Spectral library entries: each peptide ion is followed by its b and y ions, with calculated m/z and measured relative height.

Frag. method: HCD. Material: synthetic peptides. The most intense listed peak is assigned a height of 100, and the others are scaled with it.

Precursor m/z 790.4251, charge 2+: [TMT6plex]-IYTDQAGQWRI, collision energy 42
132.10 2 y1+
288.20 10 y2+
343.25 100 b1+
474.28 10 y3+
506.32 46 b2+
602.34 4 y4+
607.37 21 b3+
659.36 9 y5+
722.39 93 b4+
724.88 2 b10++
730.40 12 y6+
850.45 40 b5+
858.46 87 y7+
921.49 14 b6+
973.48 10 y8+
978.51 19 b7+
1074.53 13 y9+
1106.57 14 b8+
1237.60 29 y10+

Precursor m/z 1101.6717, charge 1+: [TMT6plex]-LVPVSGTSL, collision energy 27
343.25 21 b1+
442.32 100 b2+
464.24 3 y5+
539.38 3 b3+
638.44 22 b4+
660.36 42 y7+
725.48 12 b5+
759.42 10 y8+
782.50 5 b6+
883.55 10 b7+
970.58 9 b8+

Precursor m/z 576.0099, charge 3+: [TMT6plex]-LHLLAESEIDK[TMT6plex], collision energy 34
240.66 16 b2++
246.15 1 y2++
297.20 72 b3++
302.70 4 y3++
343.25 9 b1+
353.74 65 b4++
376.28 66 y1+
389.26 65 b5++
453.78 49 b6++
480.31 74 b2+
491.30 100 y2+
497.30 21 b7++
561.82 12 b8++
593.40 47 b3+
604.39 52 y3+
706.48 20 b4+
733.43 15 y4+
777.52 10 b5+
820.46 22 y5+
906.56 6 b6+
949.50 8 y6+
993.59 2 b7+
1020.54 9 y7+
1122.64 3 b8+

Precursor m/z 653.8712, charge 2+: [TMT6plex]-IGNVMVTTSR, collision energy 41
175.12 78 y1+
262.15 12 y2+
343.25 25 b1+
363.20 10 y3+
400.28 43 b2+
464.25 12 y4+
514.32 66 b3+
563.31 9 y5+
613.39 100 b4+
694.36 15 y6+
744.43 84 b5+
793.42 13 y7+
843.50 24 b6+
907.47 8 y8+
944.54 10 b7+
964.49 53 y9+
1045.59 2 b8+

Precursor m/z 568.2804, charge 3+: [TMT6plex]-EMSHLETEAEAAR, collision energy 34
175.12 11 y1+
246.16 2 y2+
317.19 14 y3+
357.68 100 b4++
359.21 5 b1+
374.19 1 y7++
414.22 25 b5++
446.24 9 y4+
478.74 39 b6++
490.25 10 b2+
517.27 33 y5+
529.26 8 b7++
563.78 3 y10++
577.29 63 b3+
593.78 11 b8++
629.30 7 b9++
646.32 26 y6+
693.82 5 b10++
714.34 46 b4+
729.34 4 b11++
747.36 62 y7+
827.43 3 b5+
876.41 66 y8+
956.47 1 b6+
989.49 23 y9+

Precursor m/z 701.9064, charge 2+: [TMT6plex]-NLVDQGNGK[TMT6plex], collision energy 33
344.21 47 b1+
376.28 9 y1+
433.30 16 y2+
457.30 54 b2+
547.34 9 y3+
556.37 41 b3+
604.36 30 y4+
671.39 100 b4+
732.42 68 y5+
799.45 15 b5+
847.45 41 y6+
856.47 5 b6+
946.52 23 y7+
970.52 6 b7+
1027.54 3 b8+
1059.60 11 y8+

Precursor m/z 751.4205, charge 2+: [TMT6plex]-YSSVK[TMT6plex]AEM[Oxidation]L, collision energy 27
279.14 7 y2+
393.23 29 b1+
408.18 2 y3+
479.22 2 y4+
480.27 11 b2+
512.32 22 b5++
547.83 21 b6++
567.30 4 b3+
612.36 100 b7++
666.37 10 b4+
685.87 58 b8++
836.47 7 y5+
935.54 3 y6+
1022.58 7 y7+
1094.66 3 b6+
1109.61 15 y8+

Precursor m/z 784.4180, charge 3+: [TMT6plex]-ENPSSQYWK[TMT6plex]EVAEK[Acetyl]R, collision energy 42
175.12 82 y1+
345.22 100 y2+
359.21 91 b1+
473.26 87 b2+
474.27 47 y3+
545.30 15 y4+
565.84 3 y7++
570.31 7 b3+
644.37 22 y5+
657.34 13 b4+
744.37 12 b5+
773.42 14 y6+
854.44 7 b10++
872.43 15 b6+
891.47 3 y12++
1035.49 6 b7+

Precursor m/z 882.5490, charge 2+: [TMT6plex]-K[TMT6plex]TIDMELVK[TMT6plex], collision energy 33
376.28 100 y1+
475.34 21 y2+
587.43 24 b1+
588.43 27 y3+
588.84 15 b6++
645.38 15 b7++
688.48 10 b2+
694.91 14 b8++
801.56 8 b3+
848.51 57 y5+
916.59 66 b4+
963.54 11 y6+
1076.62 7 y7+
1176.67 21 b6+
1177.67 25 y8+
1289.75 19 b7+
1388.82 22 b8+

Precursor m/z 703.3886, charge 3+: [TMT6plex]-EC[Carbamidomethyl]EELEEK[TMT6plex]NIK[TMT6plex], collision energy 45
359.21 69 b1+
376.28 87 y1+
480.83 9 y4++
489.36 33 y2+
519.24 38 b2+
545.36 9 y5++
603.40 35 y3+
609.88 2 y6++
648.29 60 b3+
666.42 5 y7++
753.38 5 b8++
777.33 100 b4+
810.40 8 b9++
875.48 2 y10++
890.41 43 b5+
960.66 4 y4+
1019.46 46 b6+
1089.70 2 y5+
1148.50 29 b7+
1218.75 3 y6+

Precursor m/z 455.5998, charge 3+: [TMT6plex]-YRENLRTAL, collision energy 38
132.10 100 y1+
203.14 29 y2+
275.17 41 b2++
339.69 24 b3++
393.23 53 b1+
396.71 65 b4++
453.26 65 b5++
460.29 47 y4+
486.78 6 y8++
687.41 41 y6+
816.46 35 y7+

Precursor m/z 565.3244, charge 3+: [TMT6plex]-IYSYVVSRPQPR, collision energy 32
175.12 34 y1+
249.15 8 y4++
272.17 14 y2+
327.20 2 y5++
343.25 26 b1+
370.71 7 y6++
420.25 4 y7++
469.78 5 y8++
497.28 92 y4+
506.32 11 b2+
551.31 25 y9++
593.35 59 b3+
594.83 14 y10++
599.35 43 b8++
647.87 3 b9++
676.36 71 y11++
711.90 47 b10++
740.42 4 y6+
756.41 100 b4+
760.43 27 b11++
839.48 6 y7+
855.48 74 b5+
954.55 15 b6+
1041.58 5 b7+

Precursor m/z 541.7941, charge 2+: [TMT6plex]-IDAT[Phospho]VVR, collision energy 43
175.12 100 y1+
274.19 10 y2+
343.25 17 b1+
373.26 10 y3+
458.28 50 b2+
529.32 20 b3+